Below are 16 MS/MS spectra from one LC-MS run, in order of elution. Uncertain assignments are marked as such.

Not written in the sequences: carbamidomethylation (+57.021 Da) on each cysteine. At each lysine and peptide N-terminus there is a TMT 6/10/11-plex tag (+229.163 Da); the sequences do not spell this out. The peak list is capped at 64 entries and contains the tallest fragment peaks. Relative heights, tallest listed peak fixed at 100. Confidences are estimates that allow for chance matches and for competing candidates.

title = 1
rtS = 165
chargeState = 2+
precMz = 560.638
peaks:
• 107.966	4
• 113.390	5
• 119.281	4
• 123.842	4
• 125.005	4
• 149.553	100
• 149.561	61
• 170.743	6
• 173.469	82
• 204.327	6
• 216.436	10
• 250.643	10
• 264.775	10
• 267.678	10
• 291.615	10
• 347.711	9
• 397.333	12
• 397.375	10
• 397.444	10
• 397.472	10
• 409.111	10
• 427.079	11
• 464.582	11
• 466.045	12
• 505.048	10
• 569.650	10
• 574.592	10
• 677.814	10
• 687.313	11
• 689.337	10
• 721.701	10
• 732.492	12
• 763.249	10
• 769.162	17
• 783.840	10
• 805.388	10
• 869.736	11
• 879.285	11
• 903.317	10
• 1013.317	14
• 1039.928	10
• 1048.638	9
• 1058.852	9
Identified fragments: none
Proposed peptide: no confident match

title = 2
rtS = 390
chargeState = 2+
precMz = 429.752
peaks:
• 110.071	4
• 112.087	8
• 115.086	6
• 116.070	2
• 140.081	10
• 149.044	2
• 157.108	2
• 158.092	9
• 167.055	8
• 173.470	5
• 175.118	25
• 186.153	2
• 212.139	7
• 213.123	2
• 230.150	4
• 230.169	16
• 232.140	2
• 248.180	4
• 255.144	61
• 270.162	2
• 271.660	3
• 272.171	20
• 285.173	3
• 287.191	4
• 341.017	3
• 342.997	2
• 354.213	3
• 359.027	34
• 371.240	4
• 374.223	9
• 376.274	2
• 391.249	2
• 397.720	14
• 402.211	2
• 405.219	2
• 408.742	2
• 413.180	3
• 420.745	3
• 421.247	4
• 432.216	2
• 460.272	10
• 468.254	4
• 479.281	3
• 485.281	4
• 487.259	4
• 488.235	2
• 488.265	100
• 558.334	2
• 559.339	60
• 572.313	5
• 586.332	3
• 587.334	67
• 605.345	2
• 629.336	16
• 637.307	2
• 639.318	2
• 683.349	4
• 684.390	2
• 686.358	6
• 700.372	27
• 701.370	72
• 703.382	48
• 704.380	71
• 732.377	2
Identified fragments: none
Proposed peptide: unknown

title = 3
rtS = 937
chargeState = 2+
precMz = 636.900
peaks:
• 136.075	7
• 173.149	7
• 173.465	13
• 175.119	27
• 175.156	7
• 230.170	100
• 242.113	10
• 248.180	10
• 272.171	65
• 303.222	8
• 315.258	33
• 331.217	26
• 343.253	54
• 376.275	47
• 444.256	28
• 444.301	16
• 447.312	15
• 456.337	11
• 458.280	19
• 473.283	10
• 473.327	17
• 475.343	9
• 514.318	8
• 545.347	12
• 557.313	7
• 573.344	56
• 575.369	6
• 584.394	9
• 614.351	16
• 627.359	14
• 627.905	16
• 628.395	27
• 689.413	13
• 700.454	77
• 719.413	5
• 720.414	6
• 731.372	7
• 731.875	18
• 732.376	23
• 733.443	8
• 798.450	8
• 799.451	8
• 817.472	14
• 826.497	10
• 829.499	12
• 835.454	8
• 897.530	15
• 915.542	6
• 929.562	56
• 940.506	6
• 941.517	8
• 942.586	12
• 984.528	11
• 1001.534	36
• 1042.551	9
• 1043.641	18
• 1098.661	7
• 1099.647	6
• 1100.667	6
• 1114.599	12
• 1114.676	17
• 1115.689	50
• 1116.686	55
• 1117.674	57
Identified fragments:
230.170	intact tag
303.222	a1+
331.217	b1+
376.275	y1+
444.301	b2+
475.343	y2+
545.347	a3+
573.344	b3+
700.454	y4+
798.450	b5+
799.451	b5+ isotope
829.499	y5+
897.530	b6+
942.586	y6+
Proposed peptide: TLEPQVK, about even

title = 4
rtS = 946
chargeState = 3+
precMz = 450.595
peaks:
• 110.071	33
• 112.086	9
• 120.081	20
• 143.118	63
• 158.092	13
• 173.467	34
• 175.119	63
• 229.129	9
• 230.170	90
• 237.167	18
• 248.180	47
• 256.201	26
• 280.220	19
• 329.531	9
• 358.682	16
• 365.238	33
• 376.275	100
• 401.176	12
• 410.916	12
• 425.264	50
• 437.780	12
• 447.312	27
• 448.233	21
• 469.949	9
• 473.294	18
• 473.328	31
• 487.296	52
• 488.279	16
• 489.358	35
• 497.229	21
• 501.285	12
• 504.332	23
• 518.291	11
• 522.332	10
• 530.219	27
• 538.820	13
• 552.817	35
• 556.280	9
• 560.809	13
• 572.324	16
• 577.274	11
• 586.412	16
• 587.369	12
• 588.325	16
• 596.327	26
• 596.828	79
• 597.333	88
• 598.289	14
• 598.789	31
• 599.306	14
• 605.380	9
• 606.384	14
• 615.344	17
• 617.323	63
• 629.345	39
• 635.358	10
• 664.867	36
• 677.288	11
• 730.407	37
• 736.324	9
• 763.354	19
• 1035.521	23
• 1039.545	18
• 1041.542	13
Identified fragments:
112.086	imm(R-NH3)
158.092	y1-NH3+
175.119	y1+
229.129	y2-NH3+
230.170	intact tag
448.233	y4+
487.296	b4++
552.817	b5++
577.274	y5+
763.354	y6+
Proposed peptide: KWEAMAR, highly likely

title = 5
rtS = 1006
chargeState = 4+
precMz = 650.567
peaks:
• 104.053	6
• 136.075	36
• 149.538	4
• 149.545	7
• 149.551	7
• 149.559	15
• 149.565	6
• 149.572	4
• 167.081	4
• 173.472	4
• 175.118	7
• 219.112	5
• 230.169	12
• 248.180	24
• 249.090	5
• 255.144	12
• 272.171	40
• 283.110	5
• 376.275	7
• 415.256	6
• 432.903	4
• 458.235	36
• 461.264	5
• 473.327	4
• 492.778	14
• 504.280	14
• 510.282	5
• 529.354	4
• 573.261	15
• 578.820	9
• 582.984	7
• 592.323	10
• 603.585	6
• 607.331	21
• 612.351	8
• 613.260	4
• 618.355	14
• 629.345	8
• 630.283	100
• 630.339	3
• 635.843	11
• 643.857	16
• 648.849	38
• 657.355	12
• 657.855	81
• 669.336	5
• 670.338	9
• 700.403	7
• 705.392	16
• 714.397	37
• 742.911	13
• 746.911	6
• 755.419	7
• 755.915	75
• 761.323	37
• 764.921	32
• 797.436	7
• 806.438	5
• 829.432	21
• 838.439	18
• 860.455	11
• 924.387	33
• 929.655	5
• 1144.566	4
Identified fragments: none
Proposed peptide: no reliable match

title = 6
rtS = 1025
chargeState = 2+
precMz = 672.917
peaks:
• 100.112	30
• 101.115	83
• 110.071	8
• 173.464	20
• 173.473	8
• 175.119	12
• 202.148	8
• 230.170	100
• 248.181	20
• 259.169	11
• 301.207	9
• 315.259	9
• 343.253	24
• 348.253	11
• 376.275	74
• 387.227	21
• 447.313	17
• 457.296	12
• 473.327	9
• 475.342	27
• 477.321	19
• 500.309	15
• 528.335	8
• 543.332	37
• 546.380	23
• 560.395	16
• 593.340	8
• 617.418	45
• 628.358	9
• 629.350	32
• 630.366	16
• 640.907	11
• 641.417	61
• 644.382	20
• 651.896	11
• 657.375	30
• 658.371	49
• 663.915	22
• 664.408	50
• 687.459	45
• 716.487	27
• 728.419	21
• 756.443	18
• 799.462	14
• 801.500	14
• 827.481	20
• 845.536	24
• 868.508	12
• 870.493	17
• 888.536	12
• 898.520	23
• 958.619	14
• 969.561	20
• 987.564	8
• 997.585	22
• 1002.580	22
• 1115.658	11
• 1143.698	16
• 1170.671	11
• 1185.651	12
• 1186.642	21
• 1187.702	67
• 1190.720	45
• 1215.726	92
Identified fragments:
230.170	intact tag
315.259	a1+
343.253	b1+
376.275	y1+
457.296	b2+
477.321	y2+
658.371	b4+
663.915	precursor-H2O++
664.408	precursor-NH3++
687.459	y4+
801.500	y5+
868.508	b6+
888.536	y6+
969.561	b7+
1002.580	y7+
Proposed peptide: LNSNPITK, highly likely

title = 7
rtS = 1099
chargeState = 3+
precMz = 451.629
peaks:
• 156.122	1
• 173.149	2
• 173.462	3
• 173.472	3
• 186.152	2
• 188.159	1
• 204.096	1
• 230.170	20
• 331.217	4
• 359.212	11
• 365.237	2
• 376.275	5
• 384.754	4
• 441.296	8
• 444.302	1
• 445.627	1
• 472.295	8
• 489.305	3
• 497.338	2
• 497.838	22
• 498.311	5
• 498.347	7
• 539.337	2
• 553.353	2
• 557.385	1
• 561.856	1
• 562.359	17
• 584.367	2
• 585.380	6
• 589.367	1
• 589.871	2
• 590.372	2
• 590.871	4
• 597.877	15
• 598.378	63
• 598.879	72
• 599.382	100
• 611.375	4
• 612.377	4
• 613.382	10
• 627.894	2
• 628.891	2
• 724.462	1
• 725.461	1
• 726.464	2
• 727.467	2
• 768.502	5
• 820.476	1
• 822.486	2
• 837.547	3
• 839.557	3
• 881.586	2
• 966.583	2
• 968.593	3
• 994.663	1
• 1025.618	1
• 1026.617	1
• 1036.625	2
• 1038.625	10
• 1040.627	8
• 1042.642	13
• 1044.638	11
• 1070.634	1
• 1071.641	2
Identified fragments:
230.170	intact tag
331.217	a1+
359.212	b1+
376.275	y1+
384.754	y4++
441.296	y5++
444.302	a2+
445.627	precursor-H2O+++
472.295	b2+
489.305	b6++
497.838	y6++
557.385	a3+
585.380	b3+
768.502	y4+
881.586	y5+
994.663	y6+
Proposed peptide: ELLRHVK, less likely

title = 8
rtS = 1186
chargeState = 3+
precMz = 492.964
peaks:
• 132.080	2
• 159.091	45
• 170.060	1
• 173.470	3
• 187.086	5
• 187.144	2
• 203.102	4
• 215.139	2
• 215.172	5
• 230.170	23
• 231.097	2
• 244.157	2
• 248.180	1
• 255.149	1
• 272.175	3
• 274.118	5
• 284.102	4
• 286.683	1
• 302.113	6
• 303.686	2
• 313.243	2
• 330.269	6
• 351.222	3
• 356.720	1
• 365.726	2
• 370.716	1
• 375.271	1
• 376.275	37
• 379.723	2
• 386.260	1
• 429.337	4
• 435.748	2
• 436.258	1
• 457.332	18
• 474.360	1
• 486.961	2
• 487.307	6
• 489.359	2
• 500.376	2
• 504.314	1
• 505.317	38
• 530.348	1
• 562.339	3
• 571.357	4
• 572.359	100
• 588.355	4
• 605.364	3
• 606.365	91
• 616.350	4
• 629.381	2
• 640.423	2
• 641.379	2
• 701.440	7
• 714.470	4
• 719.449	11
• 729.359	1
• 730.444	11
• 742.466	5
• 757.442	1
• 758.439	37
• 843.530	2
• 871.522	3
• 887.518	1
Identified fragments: none
Proposed peptide: no reliable match

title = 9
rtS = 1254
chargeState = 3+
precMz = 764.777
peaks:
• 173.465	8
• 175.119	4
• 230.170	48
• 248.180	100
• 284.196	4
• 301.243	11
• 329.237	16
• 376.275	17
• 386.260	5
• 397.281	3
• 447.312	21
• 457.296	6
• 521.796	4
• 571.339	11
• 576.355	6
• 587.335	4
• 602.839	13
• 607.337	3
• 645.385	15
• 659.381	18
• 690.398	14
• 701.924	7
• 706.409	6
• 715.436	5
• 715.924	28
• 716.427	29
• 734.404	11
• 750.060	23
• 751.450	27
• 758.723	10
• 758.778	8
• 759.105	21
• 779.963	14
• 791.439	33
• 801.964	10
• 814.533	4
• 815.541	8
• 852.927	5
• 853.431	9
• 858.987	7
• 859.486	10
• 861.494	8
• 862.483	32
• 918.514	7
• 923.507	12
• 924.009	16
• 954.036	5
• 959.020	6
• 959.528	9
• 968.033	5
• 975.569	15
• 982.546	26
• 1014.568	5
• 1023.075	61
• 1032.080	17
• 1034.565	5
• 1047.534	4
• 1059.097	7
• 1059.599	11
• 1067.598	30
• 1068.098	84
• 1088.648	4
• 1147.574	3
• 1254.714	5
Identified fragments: none
Proposed peptide: no reliable match

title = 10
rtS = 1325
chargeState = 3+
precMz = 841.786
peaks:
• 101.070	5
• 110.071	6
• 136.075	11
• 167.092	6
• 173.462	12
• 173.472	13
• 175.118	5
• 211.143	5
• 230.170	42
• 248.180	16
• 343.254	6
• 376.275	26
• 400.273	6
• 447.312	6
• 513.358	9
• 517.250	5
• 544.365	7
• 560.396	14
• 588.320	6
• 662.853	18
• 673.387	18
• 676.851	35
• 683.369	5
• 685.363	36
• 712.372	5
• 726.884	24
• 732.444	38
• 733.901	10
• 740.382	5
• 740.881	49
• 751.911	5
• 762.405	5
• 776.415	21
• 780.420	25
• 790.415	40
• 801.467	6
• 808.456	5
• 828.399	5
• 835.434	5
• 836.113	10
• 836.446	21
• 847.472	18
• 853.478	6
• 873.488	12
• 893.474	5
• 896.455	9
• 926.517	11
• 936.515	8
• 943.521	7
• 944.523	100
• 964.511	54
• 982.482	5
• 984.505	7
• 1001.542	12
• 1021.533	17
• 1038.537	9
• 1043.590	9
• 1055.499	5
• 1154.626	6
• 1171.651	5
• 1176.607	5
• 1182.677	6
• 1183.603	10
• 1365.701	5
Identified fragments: none
Proposed peptide: none found

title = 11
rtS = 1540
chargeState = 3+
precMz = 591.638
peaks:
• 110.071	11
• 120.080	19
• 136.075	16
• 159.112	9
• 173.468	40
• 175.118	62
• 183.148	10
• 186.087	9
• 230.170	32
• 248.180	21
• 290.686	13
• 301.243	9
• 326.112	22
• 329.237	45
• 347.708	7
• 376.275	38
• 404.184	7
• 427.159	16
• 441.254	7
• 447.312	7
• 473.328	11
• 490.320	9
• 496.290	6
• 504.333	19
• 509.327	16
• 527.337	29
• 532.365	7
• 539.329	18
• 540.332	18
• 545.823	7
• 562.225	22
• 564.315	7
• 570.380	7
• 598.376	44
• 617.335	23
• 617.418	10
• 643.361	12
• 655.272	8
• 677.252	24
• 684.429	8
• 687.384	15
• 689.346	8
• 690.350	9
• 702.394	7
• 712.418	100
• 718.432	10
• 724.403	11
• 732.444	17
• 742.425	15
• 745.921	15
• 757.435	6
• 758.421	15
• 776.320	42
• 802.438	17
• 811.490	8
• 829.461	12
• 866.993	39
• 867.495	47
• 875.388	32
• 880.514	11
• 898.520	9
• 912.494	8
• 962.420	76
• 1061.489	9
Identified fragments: none
Proposed peptide: none found

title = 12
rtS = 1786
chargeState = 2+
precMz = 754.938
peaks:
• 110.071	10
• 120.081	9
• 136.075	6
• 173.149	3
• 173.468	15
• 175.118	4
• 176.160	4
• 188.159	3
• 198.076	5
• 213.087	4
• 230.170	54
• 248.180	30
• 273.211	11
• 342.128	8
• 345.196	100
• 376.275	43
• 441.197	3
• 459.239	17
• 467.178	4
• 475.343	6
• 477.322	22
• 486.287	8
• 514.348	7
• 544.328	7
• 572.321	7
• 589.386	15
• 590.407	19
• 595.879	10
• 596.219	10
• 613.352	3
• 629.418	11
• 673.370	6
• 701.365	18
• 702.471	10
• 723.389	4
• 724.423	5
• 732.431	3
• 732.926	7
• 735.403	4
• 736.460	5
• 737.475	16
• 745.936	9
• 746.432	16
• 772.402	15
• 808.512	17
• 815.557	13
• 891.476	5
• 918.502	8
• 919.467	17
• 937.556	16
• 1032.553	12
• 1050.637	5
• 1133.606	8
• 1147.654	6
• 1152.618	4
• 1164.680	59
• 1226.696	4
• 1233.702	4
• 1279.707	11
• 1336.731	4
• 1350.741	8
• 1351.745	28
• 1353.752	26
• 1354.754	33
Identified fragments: none
Proposed peptide: unidentified

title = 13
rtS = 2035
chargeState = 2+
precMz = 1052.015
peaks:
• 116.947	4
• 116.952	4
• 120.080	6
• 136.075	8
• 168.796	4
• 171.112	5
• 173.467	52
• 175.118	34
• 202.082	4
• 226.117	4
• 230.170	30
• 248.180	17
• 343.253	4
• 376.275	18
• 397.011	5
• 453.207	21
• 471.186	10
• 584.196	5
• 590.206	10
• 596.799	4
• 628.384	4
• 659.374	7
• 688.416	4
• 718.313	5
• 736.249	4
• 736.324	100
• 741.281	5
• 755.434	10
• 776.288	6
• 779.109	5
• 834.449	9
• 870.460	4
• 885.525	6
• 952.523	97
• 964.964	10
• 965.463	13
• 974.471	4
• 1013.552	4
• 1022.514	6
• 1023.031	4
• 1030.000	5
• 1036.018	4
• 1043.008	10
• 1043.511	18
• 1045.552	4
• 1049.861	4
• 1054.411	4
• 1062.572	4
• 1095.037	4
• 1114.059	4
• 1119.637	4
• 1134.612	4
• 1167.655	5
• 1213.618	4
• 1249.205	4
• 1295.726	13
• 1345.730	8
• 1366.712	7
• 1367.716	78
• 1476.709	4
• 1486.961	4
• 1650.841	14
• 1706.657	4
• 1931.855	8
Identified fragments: none
Proposed peptide: no reliable match

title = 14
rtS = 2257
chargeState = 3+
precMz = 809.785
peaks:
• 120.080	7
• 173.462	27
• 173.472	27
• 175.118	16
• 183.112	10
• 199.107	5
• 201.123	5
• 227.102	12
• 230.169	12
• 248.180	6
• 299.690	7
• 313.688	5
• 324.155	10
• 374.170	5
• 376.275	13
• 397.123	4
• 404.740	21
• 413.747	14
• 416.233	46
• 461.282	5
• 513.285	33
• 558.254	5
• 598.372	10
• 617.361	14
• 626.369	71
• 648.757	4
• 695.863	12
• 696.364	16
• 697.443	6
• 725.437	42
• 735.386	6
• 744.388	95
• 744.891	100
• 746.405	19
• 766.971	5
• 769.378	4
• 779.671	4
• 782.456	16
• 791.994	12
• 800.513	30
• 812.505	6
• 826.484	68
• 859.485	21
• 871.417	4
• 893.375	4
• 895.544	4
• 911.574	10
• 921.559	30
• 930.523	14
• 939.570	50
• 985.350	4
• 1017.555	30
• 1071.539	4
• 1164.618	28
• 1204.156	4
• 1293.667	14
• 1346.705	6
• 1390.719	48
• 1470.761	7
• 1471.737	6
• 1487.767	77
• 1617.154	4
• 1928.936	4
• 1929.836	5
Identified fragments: none
Proposed peptide: no peptide assigned

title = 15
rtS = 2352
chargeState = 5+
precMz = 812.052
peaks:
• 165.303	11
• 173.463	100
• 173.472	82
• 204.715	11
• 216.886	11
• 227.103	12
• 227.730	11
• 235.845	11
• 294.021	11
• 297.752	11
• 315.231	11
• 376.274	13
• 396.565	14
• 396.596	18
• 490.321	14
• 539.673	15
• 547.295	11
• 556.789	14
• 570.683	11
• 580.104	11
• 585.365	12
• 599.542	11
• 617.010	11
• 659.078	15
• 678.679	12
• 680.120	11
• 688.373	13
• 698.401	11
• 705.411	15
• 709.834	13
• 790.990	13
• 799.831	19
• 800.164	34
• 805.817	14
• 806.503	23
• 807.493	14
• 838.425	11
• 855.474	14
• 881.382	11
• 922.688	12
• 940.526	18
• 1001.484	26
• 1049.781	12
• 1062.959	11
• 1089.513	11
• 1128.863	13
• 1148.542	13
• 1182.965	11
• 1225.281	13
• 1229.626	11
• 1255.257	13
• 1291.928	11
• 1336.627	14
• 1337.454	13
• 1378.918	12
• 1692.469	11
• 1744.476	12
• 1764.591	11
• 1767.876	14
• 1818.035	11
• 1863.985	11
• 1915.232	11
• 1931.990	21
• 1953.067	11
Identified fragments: none
Proposed peptide: no confident match

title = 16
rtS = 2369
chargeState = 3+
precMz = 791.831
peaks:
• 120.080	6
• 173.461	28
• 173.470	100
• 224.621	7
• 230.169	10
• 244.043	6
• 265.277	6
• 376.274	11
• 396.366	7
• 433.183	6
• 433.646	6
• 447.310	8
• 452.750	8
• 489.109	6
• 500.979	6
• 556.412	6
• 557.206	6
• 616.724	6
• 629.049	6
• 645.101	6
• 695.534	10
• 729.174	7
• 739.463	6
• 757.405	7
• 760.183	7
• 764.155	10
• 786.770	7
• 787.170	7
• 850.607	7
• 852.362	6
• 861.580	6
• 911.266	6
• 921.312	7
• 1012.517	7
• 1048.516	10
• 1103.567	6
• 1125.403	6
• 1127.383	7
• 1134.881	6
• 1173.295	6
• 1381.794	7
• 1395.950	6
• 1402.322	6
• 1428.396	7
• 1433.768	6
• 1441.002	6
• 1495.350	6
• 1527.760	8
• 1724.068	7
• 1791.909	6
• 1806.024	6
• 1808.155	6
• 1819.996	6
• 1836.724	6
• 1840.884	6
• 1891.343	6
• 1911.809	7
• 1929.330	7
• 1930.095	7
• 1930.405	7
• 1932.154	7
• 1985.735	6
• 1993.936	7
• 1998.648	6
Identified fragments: none
Proposed peptide: unknown

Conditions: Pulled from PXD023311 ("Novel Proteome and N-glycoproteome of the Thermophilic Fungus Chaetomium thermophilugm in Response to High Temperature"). Taxonomy: Thermochaetoides thermophila. Sample details: strain: CGMCC 3.17990; material: mycelium; medium: CCM medium; time: 3 days growth; temperature: 30, 50 and 55 °C mixed in one TMT set; fraction: 3. Proteolysis was carried out with trypsin. The spectra come from Q Exactive Plus, and fragmentation was by HCD.